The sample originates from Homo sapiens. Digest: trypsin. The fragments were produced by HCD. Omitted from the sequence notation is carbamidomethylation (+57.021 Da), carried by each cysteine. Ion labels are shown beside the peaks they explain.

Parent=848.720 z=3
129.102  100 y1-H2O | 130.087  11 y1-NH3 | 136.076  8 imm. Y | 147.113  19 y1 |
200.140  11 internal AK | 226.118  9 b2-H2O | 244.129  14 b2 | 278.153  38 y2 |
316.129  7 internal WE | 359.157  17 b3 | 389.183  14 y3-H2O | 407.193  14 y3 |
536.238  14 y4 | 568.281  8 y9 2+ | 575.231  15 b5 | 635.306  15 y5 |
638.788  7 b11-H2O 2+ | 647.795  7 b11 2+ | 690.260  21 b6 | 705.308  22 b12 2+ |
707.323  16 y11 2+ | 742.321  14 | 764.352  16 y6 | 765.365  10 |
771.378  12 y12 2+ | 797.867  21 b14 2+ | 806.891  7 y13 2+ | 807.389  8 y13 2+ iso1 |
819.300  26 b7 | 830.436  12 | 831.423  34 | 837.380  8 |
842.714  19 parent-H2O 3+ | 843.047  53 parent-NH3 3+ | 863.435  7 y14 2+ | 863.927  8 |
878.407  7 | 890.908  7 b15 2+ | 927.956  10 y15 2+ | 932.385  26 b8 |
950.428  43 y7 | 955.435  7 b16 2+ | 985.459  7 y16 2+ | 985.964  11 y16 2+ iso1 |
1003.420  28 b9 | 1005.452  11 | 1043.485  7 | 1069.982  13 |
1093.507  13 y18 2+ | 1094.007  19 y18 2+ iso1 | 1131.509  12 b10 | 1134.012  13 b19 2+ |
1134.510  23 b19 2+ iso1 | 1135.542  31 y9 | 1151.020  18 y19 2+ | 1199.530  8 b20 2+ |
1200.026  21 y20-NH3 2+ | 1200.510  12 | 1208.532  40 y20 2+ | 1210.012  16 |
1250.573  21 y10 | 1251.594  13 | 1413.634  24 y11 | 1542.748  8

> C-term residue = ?
K (lysine).

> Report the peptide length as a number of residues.
It contains 21 residues.

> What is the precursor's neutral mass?
The m/z less the proton mass (1.00728), all multiplied by 3, is 2543.138 Da.

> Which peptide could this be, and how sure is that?
KDDTDDEIAKYDGKWEVEEMK (confident)

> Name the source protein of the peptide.
Calnexin (CANX, P27824), residues 90 to 110.

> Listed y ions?
y1, y2, y3, y4, y5, y6, y7, y9, y10, y11, y12, y13, y14, y15, y16, y18, y19 and y20.

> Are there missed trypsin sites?
Cleavage did not occur after K1, K10 and K14; the total is 3.

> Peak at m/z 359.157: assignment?
The peak at m/z 359.157 is b3: the first 3 residues (KDD), charge 1+.